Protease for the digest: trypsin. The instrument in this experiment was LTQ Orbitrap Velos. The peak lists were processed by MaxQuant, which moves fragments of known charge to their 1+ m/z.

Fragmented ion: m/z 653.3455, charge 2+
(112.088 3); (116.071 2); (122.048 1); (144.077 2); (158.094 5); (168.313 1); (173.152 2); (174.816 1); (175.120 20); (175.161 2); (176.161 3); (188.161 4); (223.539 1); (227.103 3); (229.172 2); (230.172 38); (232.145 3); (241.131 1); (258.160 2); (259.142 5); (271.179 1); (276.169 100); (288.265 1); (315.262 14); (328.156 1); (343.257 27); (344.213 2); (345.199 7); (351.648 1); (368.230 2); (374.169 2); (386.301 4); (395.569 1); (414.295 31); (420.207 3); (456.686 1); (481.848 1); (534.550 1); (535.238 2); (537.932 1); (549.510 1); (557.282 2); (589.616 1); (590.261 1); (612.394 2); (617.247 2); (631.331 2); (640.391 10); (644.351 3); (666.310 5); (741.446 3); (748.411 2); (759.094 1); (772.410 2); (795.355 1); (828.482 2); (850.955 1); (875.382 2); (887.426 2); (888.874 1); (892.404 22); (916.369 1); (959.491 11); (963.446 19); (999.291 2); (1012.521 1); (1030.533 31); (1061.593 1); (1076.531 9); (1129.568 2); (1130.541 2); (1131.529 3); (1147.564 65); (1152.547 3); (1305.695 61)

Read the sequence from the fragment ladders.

The neutral mass calculated from the precursor m/z 653.3455 and charge 2+ is 1304.676 Da.

y ions, from the C-terminus, starting at water plus a proton (19.018):
y1 175.120: +156.102 = R
y2 276.169: +101.049 = T
y? 666.310: +390.141 = residues left unassigned
y? 795.355: +129.045 = E
y? 892.404: +97.049 = P
y? 963.446: +71.042 = A
Difference between MH+ and the last y ion: 342.24 = L/I with the terminal +229.16

b-ion ladder, read starting at the N-terminus, from a single proton (1.007):
b1 343.257: +342.250 = L/I with the terminal +229.16
b2 414.295: +71.038 = A
b4 640.391: +226.096 = tentatively E + P, order unknown
b5 741.446: +101.055 = T
b? 1030.533: +289.087 = tentatively C(+71.04) + D, order unknown
Delta (MH+ - H2O - last b): 257.14 = tentatively R + T, order unknown

Partial sequence: (+229.16)-LAPET{289.087}TR. Each L may be isoleucine.

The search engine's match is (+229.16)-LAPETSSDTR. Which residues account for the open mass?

The gap of 289.087 is SSD, calculated 289.091.
Its calculated mass is 1304.677 Da, and the precursor gives 1304.676.

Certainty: confident
Ion assignments: 112.088 imm(R-NH3); 158.094 y1-NH3+; 175.120 y1+; 227.103 PE internal; 230.172 whole tag; 258.160 y2-H2O+; 259.142 y2-NH3+; 276.169 y2+; 315.262 a1+; 343.257 b1+; 374.169 y3-NH3+; 386.301 a2+; 414.295 b2+; 612.394 a4+; 617.247 PETSSD internal; 640.391 b4+; 644.351 precursor-H2O++; 666.310 y6+; 741.446 b5+; 795.355 y7+; 875.382 y8-NH3+; 892.404 y8+; 963.446 y9+; 1012.521 b8-H2O+; 1030.533 b8+; 1305.695 precursor+